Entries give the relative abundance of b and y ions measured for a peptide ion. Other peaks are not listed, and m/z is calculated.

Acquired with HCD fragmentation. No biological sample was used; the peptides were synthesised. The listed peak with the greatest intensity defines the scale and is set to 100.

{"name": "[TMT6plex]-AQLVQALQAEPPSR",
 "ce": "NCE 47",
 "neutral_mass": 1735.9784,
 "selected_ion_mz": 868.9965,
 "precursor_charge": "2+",
 "MZ": [175.119, 262.151, 301.207, 359.204, 429.266, 456.257, 542.350, 585.299, 641.418, 656.336, 769.477, 784.395, 840.514, 897.479, 953.598, 968.516, 1096.575],
 "relInt": [37.01, 5.00, 79.98, 13.00, 100.00, 89.01, 45.00, 1.00, 22.00, 2.00, 17.00, 1.00, 11.00, 1.00, 3.00, 1.00, 1.00],
 "ion": ["y1", "y2", "b1", "y3", "b2", "y4", "b3", "y5", "b4", "y6", "b5", "y7", "b6", "y8", "b7", "y9", "y10"]}

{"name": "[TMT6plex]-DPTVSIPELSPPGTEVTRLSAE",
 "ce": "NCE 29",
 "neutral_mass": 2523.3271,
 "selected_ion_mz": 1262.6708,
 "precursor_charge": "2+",
 "MZ": [345.197, 543.298, 642.366, 729.398, 775.431, 842.482, 1053.568, 1068.578, 1090.576, 1110.110, 1153.626, 1159.595, 1181.661, 1189.144, 1256.648, 1268.694, 1343.680, 1456.764, 1682.859, 1882.976],
 "relInt": [100.00, 8.00, 33.01, 35.01, 6.00, 91.02, 7.00, 13.00, 10.00, 8.00, 7.00, 6.00, 13.00, 9.00, 37.99, 26.00, 13.00, 9.00, 54.00, 8.00],
 "ion": ["b1", "b3", "b4", "b5", "y7", "b6", "b18^2", "b8", "y21^2", "b19^2", "b20^2", "y11", "b9", "b21^2", "y12", "b10", "y13", "y14", "y16", "y18"]}

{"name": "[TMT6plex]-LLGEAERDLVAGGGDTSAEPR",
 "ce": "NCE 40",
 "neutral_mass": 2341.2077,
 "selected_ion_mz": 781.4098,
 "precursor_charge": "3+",
 "MZ": [175.119, 272.172, 343.254, 401.214, 456.338, 472.251, 499.795, 513.360, 557.309, 559.283, 613.851, 642.402, 660.331, 663.385, 698.904, 713.440, 727.414, 750.874, 755.925, 784.436, 832.380, 841.949, 850.914, 889.401, 892.473, 935.989, 943.946, 946.422, 971.508, 1000.488, 1017.460, 1036.029, 1084.555, 1113.610, 1116.528, 1229.612, 1344.639],
 "relInt": [26.00, 100.00, 24.00, 2.00, 12.00, 3.00, 4.00, 5.00, 17.00, 4.00, 6.00, 18.01, 33.01, 9.00, 7.00, 13.00, 4.00, 5.00, 3.00, 5.00, 2.00, 27.00, 5.00, 3.00, 4.00, 8.00, 4.00, 16.00, 5.00, 9.00, 23.00, 6.00, 4.00, 3.00, 9.00, 10.00, 5.00],
 "ion": ["y1", "y2", "b1", "y3", "b2", "y4", "b7^2", "b3", "b8^2", "y5", "b9^2", "b4", "y6", "b10^2", "b11^2", "b5", "b12^2", "y15^2", "b13^2", "b14^2", "y8", "b15^2", "y17^2", "y9", "b16^2", "b17^2", "y19^2", "y10", "b18^2", "y20^2", "y11", "b19^2", "b20^2", "b8", "y12", "y13", "y14"]}

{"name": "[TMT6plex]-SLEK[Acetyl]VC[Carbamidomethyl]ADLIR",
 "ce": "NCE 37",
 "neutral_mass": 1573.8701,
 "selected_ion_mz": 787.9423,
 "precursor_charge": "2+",
 "MZ": [175.119, 288.203, 317.202, 401.287, 414.755, 430.286, 494.770, 516.314, 559.329, 587.351, 729.434, 747.382, 828.503, 846.450, 988.534, 1016.556, 1059.571, 1145.598, 1174.598, 1258.682, 1287.682],
 "relInt": [89.99, 10.00, 50.98, 100.00, 4.00, 21.00, 2.00, 6.00, 31.01, 5.00, 39.99, 9.00, 24.00, 7.00, 3.00, 6.00, 2.00, 4.00, 12.00, 2.00, 1.00],
 "ion": ["y1", "y2", "b1", "y3", "b5^2", "b2", "b6^2", "y4", "b3", "y5", "b4", "y6", "b5", "y7", "b6", "y8", "b7", "y9", "b8", "y10", "b9"]}

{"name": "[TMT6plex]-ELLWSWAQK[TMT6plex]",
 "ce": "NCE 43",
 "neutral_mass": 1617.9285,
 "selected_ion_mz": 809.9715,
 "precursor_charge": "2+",
 "MZ": [359.213, 376.276, 472.297, 504.334, 575.371, 585.381, 761.451, 771.460, 848.483, 858.492, 1034.562, 1044.572, 1115.609, 1147.646],
 "relInt": [100.00, 33.01, 66.02, 17.00, 17.00, 39.99, 8.00, 10.00, 11.00, 10.00, 5.00, 2.00, 2.00, 1.00],
 "ion": ["b1", "y1", "b2", "y2", "y3", "b3", "y4", "b4", "y5", "b5", "y6", "b6", "b7", "y7"]}

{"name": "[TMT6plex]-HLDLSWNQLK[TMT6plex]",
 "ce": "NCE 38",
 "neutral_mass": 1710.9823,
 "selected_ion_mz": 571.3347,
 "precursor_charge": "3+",
 "MZ": [298.174, 354.716, 366.234, 367.229, 376.276, 398.232, 459.274, 480.313, 489.360, 491.271, 548.293, 595.340, 612.322, 617.418, 708.424, 731.461, 795.456, 917.541, 981.536, 1095.578],
 "relInt": [37.01, 10.00, 1.00, 28.00, 100.00, 11.00, 1.00, 13.00, 60.99, 2.00, 3.00, 72.02, 2.00, 22.00, 26.00, 18.99, 35.01, 2.00, 2.00, 4.00],
 "ion": ["b3^2", "b4^2", "y4^2", "b1", "y1", "b5^2", "y5^2", "b2", "y2", "b6^2", "b7^2", "b3", "b8^2", "y3", "b4", "y4", "b5", "y5", "b6", "b7"]}

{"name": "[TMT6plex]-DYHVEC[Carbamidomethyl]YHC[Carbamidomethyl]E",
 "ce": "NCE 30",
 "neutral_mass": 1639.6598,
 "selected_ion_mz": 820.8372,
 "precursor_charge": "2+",
 "MZ": [148.060, 308.091, 345.197, 437.219, 445.150, 508.260, 517.234, 598.766, 608.213, 645.319, 667.295, 744.388, 747.311, 768.244, 873.430, 897.287, 996.355, 1033.461, 1133.414, 1196.524, 1296.477, 1333.583],
 "relInt": [2.00, 41.99, 31.01, 20.00, 75.98, 17.00, 60.99, 24.00, 14.00, 48.00, 100.00, 37.99, 50.00, 20.00, 38.99, 16.00, 10.00, 30.00, 7.00, 48.00, 6.00, 7.00],
 "ion": ["y1", "y2", "b1", "b5^2", "y3", "b2", "b6^2", "b7^2", "y4", "b3", "b8^2", "b4", "b9^2", "y5", "b5", "y6", "y7", "b6", "y8", "b7", "y9", "b8"]}